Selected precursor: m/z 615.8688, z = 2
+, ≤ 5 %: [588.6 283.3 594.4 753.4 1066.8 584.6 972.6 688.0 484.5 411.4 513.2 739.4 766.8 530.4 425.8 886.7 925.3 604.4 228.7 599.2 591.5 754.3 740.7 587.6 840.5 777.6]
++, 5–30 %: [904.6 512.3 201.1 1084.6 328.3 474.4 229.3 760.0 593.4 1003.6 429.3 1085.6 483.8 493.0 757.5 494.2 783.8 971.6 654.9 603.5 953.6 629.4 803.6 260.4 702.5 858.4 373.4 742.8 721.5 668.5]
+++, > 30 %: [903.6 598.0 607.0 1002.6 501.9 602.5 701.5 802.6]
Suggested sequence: DIVTTVQTLIK [0.99]
Elemental formula: C55H99N13O18
Precursor mass error: -0.0 ppm
Intensity explained: 77%
Bond coverage: 9 of 10
Observed mass: 1229.723 Da
Order not shown by the fragments: D1-I2
Peak labels: y2 = 260.4 | y3 = 373.4 | y4 = 474.4 | y5 = 602.5 | y6 = 701.5 | y7 = 802.6 | y8 = 903.6 | y9 = 1002.6 | y9²⁺ = 501.9 | b2 = 229.3 | b3 = 328.3 | b4 = 429.3 | b5 = 530.4 | b6 = 629.4 | b7 = 757.5 | b8 = 858.4 | b9 = 971.6 | b10 = 1084.6 | y5-H2O = 584.6 | y8-NH3 = 886.7 | y9-H2O²⁺ = 493.0 | b4-H2O = 411.4 | b5-H2O = 512.3 | b7-H2O = 739.4 | b8-H2O = 840.5 | b9-H2O = 953.6 | b10-H2O = 1066.8 | a2 = 201.1 | precursor-H2O²⁺ = 607.0 | b5-H2O 13C = 513.2 | y5 13C = 603.5 | y6 13C = 702.5 | y7 13C = 803.6 | y8 13C = 904.6 | b9 13C = 972.6 | y9 13C = 1003.6 | b10 13C = 1085.6

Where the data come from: The study covers Bathymodiolus thermophilus and Bathymodiolus azoricus. Sample conditions: material: gill tissue. For digestion, trypsin was used. Fragment masses are of low resolution, good to about 0.5 m/z.